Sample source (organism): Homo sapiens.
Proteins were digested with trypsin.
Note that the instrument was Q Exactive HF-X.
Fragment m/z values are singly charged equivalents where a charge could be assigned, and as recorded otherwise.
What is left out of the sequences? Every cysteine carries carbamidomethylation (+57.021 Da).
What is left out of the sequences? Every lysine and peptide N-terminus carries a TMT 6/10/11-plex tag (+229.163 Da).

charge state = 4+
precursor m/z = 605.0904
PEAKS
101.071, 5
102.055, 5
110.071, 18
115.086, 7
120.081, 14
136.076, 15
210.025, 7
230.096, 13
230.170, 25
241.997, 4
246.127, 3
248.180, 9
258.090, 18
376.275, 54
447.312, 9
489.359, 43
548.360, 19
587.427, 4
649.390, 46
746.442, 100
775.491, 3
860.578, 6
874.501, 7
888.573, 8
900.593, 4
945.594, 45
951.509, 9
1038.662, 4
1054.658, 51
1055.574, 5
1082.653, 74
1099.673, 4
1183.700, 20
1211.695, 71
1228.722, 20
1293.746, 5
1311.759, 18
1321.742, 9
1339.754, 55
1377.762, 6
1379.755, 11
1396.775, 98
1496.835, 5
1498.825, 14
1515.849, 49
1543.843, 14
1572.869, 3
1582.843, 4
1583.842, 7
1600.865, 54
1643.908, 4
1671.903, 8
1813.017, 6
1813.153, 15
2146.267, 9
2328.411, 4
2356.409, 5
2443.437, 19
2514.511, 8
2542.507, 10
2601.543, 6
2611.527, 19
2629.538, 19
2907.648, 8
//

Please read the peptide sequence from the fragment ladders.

The precursor sits at m/z 605.0904 with charge 4+, so the neutral mass is 2416.332 Da.

The y-ion series, read from the C-terminus, with a start of 19.018 (water plus a proton):
y1 376.275: +357.257 = K(+229.16)
y2 489.359: +113.084 = L/I
y3 649.390: +160.031 = C(+57.02)
y4 746.442: +97.052 = P
y(n) 874.501: +128.059 = a gap that could be Q, or A + G
Remaining mass between the last y ion and MH+: 1542.84 = a gap that this step does not resolve

b series | from N-terminus | start H+ (1.007):
b1 587.427: +586.420 = K(+229.16) with the terminal +229.16
b3 775.491: +188.064 = a gap that could be G + M, or S + T
b4 888.573: +113.082 = L/I
b5 945.594: +57.021 = G
b6 1082.653: +137.059 = H
b7 1211.695: +129.042 = E
b8 1339.754: +128.059 = Q
b9 1396.775: +57.021 = G
b10 1543.843: +147.068 = F
b11 1600.865: +57.022 = G
b12 1671.903: +71.038 = A

What the steps support is K(188.064 Da)LGHEQGFGAPCLK; they leave the rest open. Each L may be isoleucine.

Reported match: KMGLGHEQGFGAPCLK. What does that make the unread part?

MG weighs 188.062, for the gap of 188.064.
The whole peptide comes to 2416.333 Da, against 2416.332 measured.

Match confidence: 99%
What each peak is: imm(Q) at 101.071; imm(E) at 102.055; imm(H) at 110.071; imm(F) at 120.081; int. PC-28 at 230.096; whole tag at 230.170; int. PC at 258.090; y1 at 376.275; y2 at 489.359; b1 at 587.427; y3 at 649.390; y4 at 746.442; b3 at 775.491; a4 at 860.578; y6 at 874.501; b4 at 888.573; b5 at 945.594; a6 at 1054.658; b6 at 1082.653; a7 at 1183.700; b7 at 1211.695; a8 at 1311.759; b8-18 at 1321.742; b8 at 1339.754; b9-17 at 1379.755; b9 at 1396.775; a10 at 1515.849; b10 at 1543.843; a11 at 1572.869; b11-18 at 1582.843; b11-17 at 1583.842; b11 at 1600.865; a12 at 1643.908; b12 at 1671.903